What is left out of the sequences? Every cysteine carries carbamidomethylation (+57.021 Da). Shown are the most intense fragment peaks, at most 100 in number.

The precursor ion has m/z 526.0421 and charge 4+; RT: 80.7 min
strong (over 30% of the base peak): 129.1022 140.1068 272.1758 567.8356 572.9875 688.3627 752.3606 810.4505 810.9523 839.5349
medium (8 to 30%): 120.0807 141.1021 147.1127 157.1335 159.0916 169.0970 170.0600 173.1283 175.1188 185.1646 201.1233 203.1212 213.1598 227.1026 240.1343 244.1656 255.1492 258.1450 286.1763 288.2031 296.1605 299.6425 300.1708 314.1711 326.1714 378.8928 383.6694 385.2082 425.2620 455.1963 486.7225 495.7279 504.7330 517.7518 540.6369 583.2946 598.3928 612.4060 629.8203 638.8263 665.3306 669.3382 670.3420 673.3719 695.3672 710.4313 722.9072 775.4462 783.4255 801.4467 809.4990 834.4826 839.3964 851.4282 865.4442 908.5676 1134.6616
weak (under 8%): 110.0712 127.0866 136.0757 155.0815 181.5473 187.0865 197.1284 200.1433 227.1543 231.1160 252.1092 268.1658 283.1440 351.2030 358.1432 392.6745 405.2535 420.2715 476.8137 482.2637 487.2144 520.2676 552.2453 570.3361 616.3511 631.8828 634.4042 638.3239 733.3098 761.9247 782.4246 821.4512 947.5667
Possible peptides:
1) K(prop)EAPPMEKPEVVK(prop)THLR (prob. 0.65)
Peak labels: 175.1188 [y1] | 288.2031 [y2] | 425.2620 [y3] | 710.4313 [y5] | 809.4990 [y6] | 405.2535 [y6^2+] | 908.5676 [y7] | 1134.6616 [y9] | 567.8356 [y9^2+] | 378.8928 [y9^3+] | 631.8828 [y10^2+] | 761.9247 [y12^2+] | 810.4505 [y13^2+] | 540.6369 [y13^3+] | 572.9875 [y14^3+] | 314.1711 [b2] | 385.2082 [b3] | 482.2637 [b4] | 839.3964 [b7] | 801.4467 [y13-18^2+] | 296.1605 [b2-18] | 638.3239 [b11-17^2+] | 157.1335 [a1] | 286.1763 [a2] | 326.1714 [int PEV] | 358.1432 [int PME] | 455.1963 [int PPME] | 583.2946 [int PPMEK] | 110.0712 [imm H] | 810.9523 [y13^2+ isotope]

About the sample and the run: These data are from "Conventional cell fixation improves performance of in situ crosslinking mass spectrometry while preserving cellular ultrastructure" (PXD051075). Species in the dataset: Escherichia coli and Homo sapiens. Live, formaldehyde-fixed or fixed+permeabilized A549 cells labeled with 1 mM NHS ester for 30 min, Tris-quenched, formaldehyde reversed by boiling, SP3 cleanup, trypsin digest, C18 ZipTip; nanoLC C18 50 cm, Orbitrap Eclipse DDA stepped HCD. The sample: strain: A549; material: cells; treatment: 4% formaldehyde fixation; dose: 1 mM labeling reagent; time: 30 min labeling; medium: Ham's F-12K with 10% FBS. The enzyme used for digestion was trypsin. Run on Orbitrap Eclipse, fragmented with HCD.